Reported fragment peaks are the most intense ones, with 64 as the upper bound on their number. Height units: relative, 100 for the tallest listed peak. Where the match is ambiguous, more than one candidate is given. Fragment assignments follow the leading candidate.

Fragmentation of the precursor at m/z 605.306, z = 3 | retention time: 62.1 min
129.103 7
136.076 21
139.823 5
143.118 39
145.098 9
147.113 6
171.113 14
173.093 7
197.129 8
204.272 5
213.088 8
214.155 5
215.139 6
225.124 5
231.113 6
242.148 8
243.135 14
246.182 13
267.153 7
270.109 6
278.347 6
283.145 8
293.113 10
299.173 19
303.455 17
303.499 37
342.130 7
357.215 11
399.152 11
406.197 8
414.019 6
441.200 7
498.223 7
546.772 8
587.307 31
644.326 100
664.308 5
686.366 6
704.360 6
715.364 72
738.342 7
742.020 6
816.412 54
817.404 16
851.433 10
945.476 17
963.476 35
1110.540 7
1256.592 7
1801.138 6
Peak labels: {"y1": 147.113, "y2": 246.182, "y5": 587.307, "y6": 644.326, "y7": 715.364, "y8": 816.412, "y9": 963.476, "y10": 1110.540, "b2": 171.113, "b3": 299.173, "b6": 704.360, "b7": 851.433, "y1-H2O": 129.103, "y3-H2O": 357.215, "y9-H2O": 945.476, "y10-H2O++": 546.772, "y11-NH3": 1256.592, "a2": 143.118, "int TA-CO": 145.098, "int TA": 173.093, "int PD": 213.088, "int LQ-CO": 214.155, "int LE-CO": 215.139, "int LE-H2O": 225.124, "int LQ": 242.148, "int LE": 243.135, "int GPD": 270.109, "int EY": 293.113, "int PDE": 342.130, "int GPDE": 399.152, "int LEY": 406.197, "int PDEV": 441.200, "Y immonium": 136.076}
Assignment: GLQLEYFFTAGPDEVK
How sure: 99%
Mods: none
Elemental formula: C85H124N18O26
Calculated monoisotopic mass: 1812.8934 Da
Explained intensity: 79%
Bond coverage: 10 of 15
Precursor neutral mass: 1812.896 Da

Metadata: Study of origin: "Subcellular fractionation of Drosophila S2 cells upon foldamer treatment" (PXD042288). Source organism: Drosophila melanogaster. Cells were separated with a subcellular protein fractionation kit with an adapted MNase step, then digested by iST with SP3. Peptides were run on nanoLC C18 with a 50-min gradient and DDA on a Q Exactive HF or Orbitrap Exploris 480. Conditions of this sample: material: cultured cells; medium: Schneider's Drosophila medium; time: 48 h. The proteins were cleaved with trypsin. Instrument: Q Exactive HF, HCD.